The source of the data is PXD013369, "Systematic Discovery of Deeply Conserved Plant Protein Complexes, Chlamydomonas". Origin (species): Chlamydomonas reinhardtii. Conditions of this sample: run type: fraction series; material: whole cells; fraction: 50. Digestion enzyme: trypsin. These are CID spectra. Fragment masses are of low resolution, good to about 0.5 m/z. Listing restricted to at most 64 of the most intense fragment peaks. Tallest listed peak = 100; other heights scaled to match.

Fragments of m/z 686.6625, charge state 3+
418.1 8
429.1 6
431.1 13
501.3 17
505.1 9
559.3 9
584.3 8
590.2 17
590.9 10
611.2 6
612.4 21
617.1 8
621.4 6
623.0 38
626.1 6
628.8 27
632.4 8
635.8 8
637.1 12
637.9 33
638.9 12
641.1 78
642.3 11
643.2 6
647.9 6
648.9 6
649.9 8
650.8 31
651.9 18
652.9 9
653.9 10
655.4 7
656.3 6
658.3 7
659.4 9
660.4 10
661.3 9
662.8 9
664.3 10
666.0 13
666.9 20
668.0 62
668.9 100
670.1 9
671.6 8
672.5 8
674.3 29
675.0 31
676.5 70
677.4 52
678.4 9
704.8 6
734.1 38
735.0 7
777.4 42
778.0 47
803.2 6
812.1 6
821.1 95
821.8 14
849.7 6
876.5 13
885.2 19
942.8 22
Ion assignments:
612.4: y12++
641.1: y13++
676.5: y14++
734.1: y15++
777.4: y16++
821.1: y17++
418.1: b4
505.1: b5
885.2: y18++ or b19-H2O++
942.8: y19++ or b20++
Top candidate: SSDQSSDAGPVEAGSSKPVPR, 0.90
Modifications: none; Molecular formula: C83H136N26O35; Monoisotopic mass: 2056.9661 Da; Mass error: -0.2 ppm; Backbone bonds with an ion: 6 of 20; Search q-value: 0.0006; Protein: Fibrous sheath-interacting protein 1 (CHLRE_17g747897v5, A0A2K3CSA0); Organism: Chlamydomonas reinhardtii; Measured neutral mass: 2056.966 Da; Residues the ladder does not order: S1-Q4, P10-R21